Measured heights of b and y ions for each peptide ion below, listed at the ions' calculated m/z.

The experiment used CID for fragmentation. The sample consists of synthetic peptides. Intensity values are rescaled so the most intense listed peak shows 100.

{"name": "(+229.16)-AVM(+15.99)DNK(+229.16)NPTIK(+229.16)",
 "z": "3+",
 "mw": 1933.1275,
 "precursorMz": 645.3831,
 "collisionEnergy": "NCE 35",
 "Mz": [376.276,624.345,636.906,662.338,687.460,817.471],
 "i": [2,100,5,2,2,4],
 "assignment": ["y1","b7++","y7++","b4","y4","y10++"]}

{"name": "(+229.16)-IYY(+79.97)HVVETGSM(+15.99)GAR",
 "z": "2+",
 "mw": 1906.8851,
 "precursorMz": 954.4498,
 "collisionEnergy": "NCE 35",
 "Mz": [303.178,343.254,450.213,506.318,537.245,594.266,657.820,686.331,695.314,701.795,749.347,783.326,803.365,824.357,831.875,867.394,886.406,923.425,985.475,1022.494,1084.543,1159.552,1213.586,1314.633,1371.655,1402.582,1565.645,1733.781],
 "i": [1,4,1,4,2,1,2,1,5,1,3,2,5,8,3,5,9,100,5,5,5,3,8,2,1,1,3,2],
 "assignment": ["y3","b1","y4","b2","y5","y6","b8++","b9++","y7","y12++","b3","y13++","b11++","y8","b12++","b13++","b4","y9","b5","y10","b6","y11","b7","b8","b9","y12","y13","b13"]}

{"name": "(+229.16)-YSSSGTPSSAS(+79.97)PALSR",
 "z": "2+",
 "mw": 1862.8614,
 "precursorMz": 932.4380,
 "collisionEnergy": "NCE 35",
 "Mz": [262.151,375.235,393.234,480.266,526.742,543.325,567.298,654.330,692.809,710.323,711.351,781.360,812.399,868.392,909.452,955.424,996.484,1052.477,1083.516,1153.525,1154.553,1210.546,1297.578,1321.551,1384.610,1471.642,1489.641,1602.725,1689.757],
 "i": [1,4,5,5,5,100,4,6,4,3,6,2,36,23,2,10,5,18,6,1,9,2,2,3,2,4,3,7,2],
 "assignment": ["y2","y3","b1","b2","y10++","y5","b3","b4","y14++","y6","b5","y7","b6","y8","b7","y9","b8","y10","b9","y11","b10","y12","y13","b11","y14","y15","b13","b14","b15"]}

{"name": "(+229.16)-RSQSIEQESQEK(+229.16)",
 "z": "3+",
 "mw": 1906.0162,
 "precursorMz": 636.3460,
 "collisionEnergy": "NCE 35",
 "Mz": [301.185,317.192,344.701,360.708,376.276,386.271,401.243,465.764,473.303,489.259,505.318,529.793,594.315,601.362,610.322,653.838,688.394,701.860,720.409,766.381,801.478,849.452,930.521,977.510,1058.579,1106.553,1187.622,1274.654],
 "i": [2,2,7,2,35,4,7,61,2,1,44,46,100,6,3,4,7,37,54,34,7,18,13,12,5,3,6,1],
 "assignment": ["b3++","y3++","b4++","y4++","y1","b1","b5++","b6++","b2","y6++","y2","b7++","b8++","b3","y8++","y9++","b4","b10++","y4","b11++","b5","y5","b6","y6","b7","y7","b8","b9"]}

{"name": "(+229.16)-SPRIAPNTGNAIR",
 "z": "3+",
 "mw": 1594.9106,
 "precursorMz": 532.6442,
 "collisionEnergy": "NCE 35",
 "Mz": [175.119,237.145,285.682,288.203,317.202,342.224,359.240,377.742,414.255,421.728,426.269,457.246,473.283,483.290,513.788,562.325,570.356,619.346,631.352,640.365,654.865,683.440,711.407,745.395,754.477,842.448,913.485,1026.569,1308.722],
 "i": [12,2,10,2,7,5,2,8,3,10,1,3,3,9,3,7,3,36,14,26,100,5,57,7,2,25,4,3,2],
 "assignment": ["y1","y4++","b3++","y2","b1","b4++","y3","b5++","b2","y8++","b6++","y9++","y4","b7++","y10++","b9++","b3","b10++","y6","y12++","b11++","b4","b12++","y7","b5","y8","y9","y10","b11"]}

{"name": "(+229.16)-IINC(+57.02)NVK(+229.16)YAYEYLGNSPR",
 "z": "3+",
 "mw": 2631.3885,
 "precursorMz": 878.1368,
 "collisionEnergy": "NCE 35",
 "Mz": [272.172,343.254,359.204,456.338,473.247,530.268,570.381,585.283,643.352,650.894,730.412,732.426,767.944,806.416,844.455,845.444,849.476,894.978,913.997,935.458,943.523,951.999,995.529,1032.015,1052.071,1080.582,1089.036,1098.521,1137.603,1145.578,1169.559,1181.119,1229.646,1300.781,1332.622,1534.882,1689.880],
 "i": [4,25,5,14,7,14,11,2,16,65,7,56,72,44,16,88,44,7,84,25,19,14,56,11,30,30,46,32,37,100,30,5,39,4,25,4,4],
 "assignment": ["y2","b1","y3","b2","y4","y5","b3","y10++","y6","b7++","b4","b8++","b9++","y7","b5","y12++","b10++","y13++","b11++","y8","b6","y14++","b12++","y15++","b13++","b14++","y16++","y9","b15++","y17++","y10","b16++","b17++","b7","y11","b9","y12"]}

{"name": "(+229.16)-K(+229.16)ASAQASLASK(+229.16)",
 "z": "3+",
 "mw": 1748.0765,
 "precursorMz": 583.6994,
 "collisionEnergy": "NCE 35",
 "Mz": [232.158,294.218,329.736,373.252,376.276,403.253,408.771,463.308,467.282,472.800,508.319,534.345,546.317,551.835,608.377,643.895,647.429,687.411,734.461,745.497,805.498,816.534,933.557,944.593,1004.594,1015.630,1091.626,1102.662,1215.746],
 "i": [1,2,2,8,25,2,10,53,1,54,60,71,9,100,37,49,23,20,32,3,18,3,2,5,3,2,2,2,1],
 "assignment": ["y2++","b1++","b2++","b3++","y1","y6++","b4++","y2","y7++","b5++","b6++","y3","y9++","b7++","b8++","b9++","y4","b10++","y5","b3","y6","b4","y7","b5","y8","b6","y9","b7","b8"]}

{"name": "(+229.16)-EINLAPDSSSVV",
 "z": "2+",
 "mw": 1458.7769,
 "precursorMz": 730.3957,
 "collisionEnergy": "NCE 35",
 "Mz": [472.297,690.330,699.424,761.368,770.461],
 "i": [3,66,24,14,100],
 "assignment": ["b2","y7","b4","y8","b5"]}

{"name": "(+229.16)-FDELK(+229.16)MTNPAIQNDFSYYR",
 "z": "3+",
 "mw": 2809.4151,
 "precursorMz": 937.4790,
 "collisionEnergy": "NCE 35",
 "Mz": [338.182,377.239,492.266,501.246,546.741,588.278,603.283,611.849,621.308,662.373,687.328,719.394,734.392,735.346,744.349,767.921,794.873,803.439,850.373,860.393,924.010,964.416,981.032,1039.022,1091.650,1092.474,1095.564,1112.080,1155.596,1160.086,1205.559,1217.599,1222.691,1237.127,1276.596,1318.659,1323.738,1373.648,1437.781,1487.691,1588.739,1605.871,1718.955,1719.780],
 "i": [1,5,25,2,19,6,1,17,12,19,5,100,7,58,2,19,9,58,8,40,7,14,6,60,4,26,16,4,6,17,18,8,4,2,7,15,3,40,13,8,5,1,3,6],
 "assignment": ["y2","b1","b2","y3","y8++","y4","y9++","b6++","b3","b7++","y11++","b8++","b4","y5","y12++","b9++","y13++","b10++","y6","y14++","b12++","y7","b13++","y15++","b5","y8","y16++","b15++","b16++","y17++","y9","y18++","b6","b17++","y10","b18++","b7","y11","b8","y12","y13","b10","b11","y14"]}

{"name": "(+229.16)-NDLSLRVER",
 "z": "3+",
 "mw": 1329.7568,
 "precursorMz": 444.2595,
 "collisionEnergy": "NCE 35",
 "Mz": [175.119,304.162,336.711,344.213,380.227,403.230,436.769,459.240,464.774,494.283,514.309,572.324,578.830,659.356],
 "i": [17,1,2,3,1,4,100,68,7,2,4,4,39,4],
 "assignment": ["y1","y2","y5++","b1","y6++","y3","y7++","b2","b6++","y8++","b7++","b3","b8++","b4"]}

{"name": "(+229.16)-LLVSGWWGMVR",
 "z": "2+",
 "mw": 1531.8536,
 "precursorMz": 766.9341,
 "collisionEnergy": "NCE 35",
 "Mz": [274.187,343.254,405.228,446.218,456.338,462.249,539.269,555.407,595.811,642.439,648.329,699.460,834.408,885.540,891.429,978.461,1071.619,1077.530,1128.640,1190.614,1259.681,1358.749],
 "i": [2,59,2,2,69,10,1,47,1,21,14,35,10,34,30,100,16,78,23,84,16,15],
 "assignment": ["y2","b1","y3","y7++","b2","y4","y9++","b3","y10++","b4","y5","b5","y6","b6","y7","y8","b7","y9","b8","y10","b9","b10"]}

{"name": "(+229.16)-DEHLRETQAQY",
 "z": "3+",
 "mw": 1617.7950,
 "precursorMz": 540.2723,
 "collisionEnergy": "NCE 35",
 "Mz": [182.081,306.153,310.140,345.197,381.177,440.746,474.240,504.759,505.267,555.791,611.299,619.820,637.810,655.339,719.368],
 "i": [10,1,4,6,2,4,9,1,4,2,2,26,5,45,100],
 "assignment": ["y1","b3++","y2","b1","y3","b5++","b2","y8++","b6++","b7++","b3","b8++","y10++","b9++","b10++"]}

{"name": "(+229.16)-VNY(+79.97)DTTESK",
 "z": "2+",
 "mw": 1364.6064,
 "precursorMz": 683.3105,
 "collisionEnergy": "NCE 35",
 "Mz": [234.145,283.145,329.239,340.659,363.187,443.282,462.173,464.235,519.195,565.283,801.338,902.386,923.339,1003.434,1037.382,1132.476,1219.508],
 "i": [34,1,16,62,20,22,4,43,7,74,100,17,16,18,8,69,7],
 "assignment": ["y2","y5++","b1","y6++","y3","b2","y7++","y4","y8++","y5","b4","b5","y7","b6","y8","b7","b8"]}